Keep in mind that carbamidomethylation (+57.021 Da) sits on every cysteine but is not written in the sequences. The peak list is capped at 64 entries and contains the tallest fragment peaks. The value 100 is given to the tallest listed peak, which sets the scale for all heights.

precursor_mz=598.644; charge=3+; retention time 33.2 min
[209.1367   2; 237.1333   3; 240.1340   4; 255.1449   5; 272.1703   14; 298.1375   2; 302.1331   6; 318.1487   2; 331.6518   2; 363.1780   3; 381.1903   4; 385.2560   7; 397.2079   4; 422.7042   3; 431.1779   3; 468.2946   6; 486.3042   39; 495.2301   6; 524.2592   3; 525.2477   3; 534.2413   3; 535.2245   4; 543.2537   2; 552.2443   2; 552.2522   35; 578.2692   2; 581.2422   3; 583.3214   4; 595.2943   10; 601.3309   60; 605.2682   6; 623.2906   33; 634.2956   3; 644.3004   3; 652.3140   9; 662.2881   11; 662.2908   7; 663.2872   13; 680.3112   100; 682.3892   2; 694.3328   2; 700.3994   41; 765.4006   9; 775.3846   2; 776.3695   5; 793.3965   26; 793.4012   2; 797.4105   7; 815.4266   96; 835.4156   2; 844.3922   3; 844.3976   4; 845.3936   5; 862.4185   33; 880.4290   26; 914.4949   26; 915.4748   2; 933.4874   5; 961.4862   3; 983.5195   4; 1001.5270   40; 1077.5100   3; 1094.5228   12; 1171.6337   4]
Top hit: HVGSNGAGLSVDVDTIPR (prob. 99%)
Mods: none
Monoisotopic mass: 1792.9068 Da
Intensity explained: 89%
Bonds covered: 14 of 17
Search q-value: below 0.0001
From protein: TonB-dependent outer membrane receptor ChvT (chvT, A0A0H3CCA6)
Residues: 129-146
Peak assignments: 680.31: b8 | 815.43: y7 | 601.33: y5 | 700.40: y6 | 1001.53: y9 | 486.30: y4 | 552.25: b6 | 623.29: b7 | 862.42: b10-H2O | 880.43: b10 | 793.40: b9 | 914.49: y8 | 272.17: y2 | 663.29: b8-NH3 | 1094.52: b12 | 595.29: a7 | 652.31: a8 | 765.40: a9 | 385.26: y3 | 797.41: y7-H2O | 302.13: internal-SVD | 495.23: b5 | 468.29: y4-H2O | 255.14: y2-NH3 | 776.37: b9-NH3 | 583.32: y5-H2O | 983.52: y9-H2O | 1171.63: y11 | 535.22: b6-NH3 | 381.19: b4 | 961.49: b11-H2O | 237.13: b2 | 534.24: b6-H2O | 431.18: internal-DVDT | 363.18: b4-H2O | 524.26: a6 | 682.39: y6-H2O | 331.65: b8-H2O++ | 775.38: b9-H2O

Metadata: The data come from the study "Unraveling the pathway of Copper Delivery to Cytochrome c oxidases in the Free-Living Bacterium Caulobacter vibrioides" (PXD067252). Organism of origin: Caulobacter vibrioides NA1000. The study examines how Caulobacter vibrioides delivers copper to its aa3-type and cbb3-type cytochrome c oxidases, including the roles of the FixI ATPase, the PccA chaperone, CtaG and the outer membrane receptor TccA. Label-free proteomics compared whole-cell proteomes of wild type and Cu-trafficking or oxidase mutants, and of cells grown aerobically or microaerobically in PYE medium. Experimental condition: strain: NA1000; material: whole cells. Proteolysis was carried out with trypsin. The data come from timsTOF Pro.